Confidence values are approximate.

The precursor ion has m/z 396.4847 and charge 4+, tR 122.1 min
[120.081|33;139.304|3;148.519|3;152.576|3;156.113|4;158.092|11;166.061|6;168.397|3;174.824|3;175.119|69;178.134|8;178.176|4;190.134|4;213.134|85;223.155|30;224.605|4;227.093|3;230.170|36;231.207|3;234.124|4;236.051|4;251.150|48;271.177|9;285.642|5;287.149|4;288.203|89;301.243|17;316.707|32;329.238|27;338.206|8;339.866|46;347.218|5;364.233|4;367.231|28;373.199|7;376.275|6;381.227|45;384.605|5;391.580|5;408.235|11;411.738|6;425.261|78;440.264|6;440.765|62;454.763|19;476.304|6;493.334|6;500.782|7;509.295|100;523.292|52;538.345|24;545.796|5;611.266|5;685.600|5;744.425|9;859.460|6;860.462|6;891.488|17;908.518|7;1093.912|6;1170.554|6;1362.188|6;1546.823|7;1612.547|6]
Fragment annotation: 175.119 (y1 +R); 288.203 (y2 +L); 425.261 (y3 +H); 213.134 (y3^2+); 538.345 (y4 +L); 338.206 (y5^2+ +H); 411.738 (y6^2+ +F); 329.238 (b1 +(+229.16)-V); 476.304 (b2 +F); 316.707 (b3^2+ +R); 381.227 (b4^2+ +E); 908.518 (b5 +F); 454.763 (b5^2+); 523.292 (b6^2+ +H); 158.092 (y1-NH3); 271.177 (y2-NH3); 408.235 (y3-NH3); 545.796 (y8-NH3^2+); 744.425 (b4-NH3); 891.488 (b5-NH3); 301.243 (a1); 223.155 (int. HL-CO); 251.150 (int. HL); 364.233 (int. LHL); 120.081 (imm(F)); 230.170 (intact tag)
Top hit: (+229.16)-VFREFHLHLR
Posterior probability: 0.99
Mods: a TMT 6/10/11-plex tag on the N-terminus | Formula: C72[13C]4H116N21[15N]O15 | Error: +0.1 ppm | Bond coverage: 9 of 9 | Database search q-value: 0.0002 | Measured neutral mass: 1581.910 Da | Order not shown by the fragments: none

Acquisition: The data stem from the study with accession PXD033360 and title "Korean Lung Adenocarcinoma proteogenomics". The sample was sourced from Homo sapiens. Digested with trypsin. Instrument: Q Exactive, HCD.